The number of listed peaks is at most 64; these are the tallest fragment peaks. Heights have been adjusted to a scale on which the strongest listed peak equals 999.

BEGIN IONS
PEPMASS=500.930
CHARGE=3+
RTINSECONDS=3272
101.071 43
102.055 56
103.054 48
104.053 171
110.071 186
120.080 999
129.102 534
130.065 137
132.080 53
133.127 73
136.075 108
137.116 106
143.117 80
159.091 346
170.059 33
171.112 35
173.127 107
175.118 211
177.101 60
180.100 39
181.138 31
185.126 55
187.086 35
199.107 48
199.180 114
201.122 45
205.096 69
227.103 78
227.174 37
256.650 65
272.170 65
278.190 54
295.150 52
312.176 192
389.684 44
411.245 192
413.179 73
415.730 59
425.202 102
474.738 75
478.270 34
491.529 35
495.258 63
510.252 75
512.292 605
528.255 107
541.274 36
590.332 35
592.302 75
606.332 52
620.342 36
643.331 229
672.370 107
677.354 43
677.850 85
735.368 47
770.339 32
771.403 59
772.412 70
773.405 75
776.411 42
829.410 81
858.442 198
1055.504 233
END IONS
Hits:
- FGIKPEWMTVHR, very strong, 99%
Theoretical neutral mass: 1499.7707 Da | Protein match: Chromodomain-helicase-DNA-binding protein 3 (CHD3, Q12873) | Position in protein: 624-635 | Protein's organism: Homo sapiens | Precursor neutral mass: 1499.768 Da | Stretches of unproven order: none
What each peak is:
m/z 120.080: imm. F
m/z 512.292: y4+
m/z 159.091: imm. W
m/z 1055.504: y8+
m/z 643.331: y5+
m/z 175.118: y1+
m/z 858.442: b7+
m/z 411.245: y3+
m/z 312.176: y2+
m/z 110.071: imm. H
m/z 104.053: imm. M
m/z 173.127: int(TV-CO)
m/z 672.370: b6+
m/z 528.255: y8++
m/z 829.410: y6+
m/z 143.117: int(GI-CO)
m/z 227.103: int(PE)
m/z 592.302: y9++
m/z 413.179: int(PEW)
m/z 205.096: b2+
m/z 272.170: b5++
m/z 256.650: y4++
m/z 177.101: a2+
m/z 102.055: imm. E
m/z 295.150: y2-NH3+
m/z 199.107: int(PE-CO)
m/z 201.122: int(TV)
m/z 677.354: y11++
m/z 541.274: int(KPEW)
m/z 187.086: b2-H2O+
m/z 171.112: int(GI)

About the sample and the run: Organism(s): Homo sapiens. Sample details: extract: whole proteome; method: triplex SILAC (light/medium/heavy), basic reversed-phase fractionation, Q Exactive; silac mix: light lenalidomide 1 uM, medium lenalidomide 10 uM, heavy DMSO; fraction: 22. The proteins underwent trypsin digestion. These are HCD spectra.